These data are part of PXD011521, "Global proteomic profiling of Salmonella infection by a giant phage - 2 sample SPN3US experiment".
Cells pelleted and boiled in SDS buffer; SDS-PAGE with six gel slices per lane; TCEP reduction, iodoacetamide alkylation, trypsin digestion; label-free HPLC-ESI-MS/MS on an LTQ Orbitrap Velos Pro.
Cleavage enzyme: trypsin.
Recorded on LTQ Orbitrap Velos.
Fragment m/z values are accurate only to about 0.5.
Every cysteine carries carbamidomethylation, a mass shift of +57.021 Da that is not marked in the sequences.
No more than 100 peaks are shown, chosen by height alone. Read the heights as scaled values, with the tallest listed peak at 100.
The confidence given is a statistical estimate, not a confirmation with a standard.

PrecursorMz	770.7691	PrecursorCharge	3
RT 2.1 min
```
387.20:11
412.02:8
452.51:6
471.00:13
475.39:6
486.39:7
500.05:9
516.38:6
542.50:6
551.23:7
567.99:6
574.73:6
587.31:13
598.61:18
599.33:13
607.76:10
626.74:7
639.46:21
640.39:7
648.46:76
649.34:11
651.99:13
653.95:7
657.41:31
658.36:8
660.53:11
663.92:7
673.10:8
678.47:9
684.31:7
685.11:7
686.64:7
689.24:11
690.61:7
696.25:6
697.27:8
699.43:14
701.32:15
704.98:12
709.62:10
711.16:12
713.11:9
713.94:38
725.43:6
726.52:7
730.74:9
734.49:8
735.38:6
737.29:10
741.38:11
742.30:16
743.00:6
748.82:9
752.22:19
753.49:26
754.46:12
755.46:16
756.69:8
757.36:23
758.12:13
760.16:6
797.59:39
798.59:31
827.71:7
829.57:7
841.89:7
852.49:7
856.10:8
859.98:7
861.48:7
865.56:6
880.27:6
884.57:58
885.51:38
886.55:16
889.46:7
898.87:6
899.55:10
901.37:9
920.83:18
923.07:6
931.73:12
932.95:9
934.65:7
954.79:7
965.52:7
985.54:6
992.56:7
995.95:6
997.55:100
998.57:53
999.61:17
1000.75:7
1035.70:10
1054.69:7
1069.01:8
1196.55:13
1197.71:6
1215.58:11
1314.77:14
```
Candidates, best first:
1) EFGPQNVILDTVISPLTVVLR, almost certain, 99%
Modified residues: none; Molecular formula: C106H176N26O31; Monoisotopic mass: 2309.2995 Da; Explained intensity: 23%; Measured neutral mass: 2309.285 Da; Residues the ladder does not order: E1-T11, P15-L16, V19-R21
Fragment matches: y3 (387.20) | y4 (486.39) | y5 (587.31) | y7 (797.59) | y8 (884.57) | y9 (997.55) | b11^2+ (607.76) | b14^2+ (757.36) | y17-H2O^2+ (931.73) | b13^2+ or y13^2+ (713.94)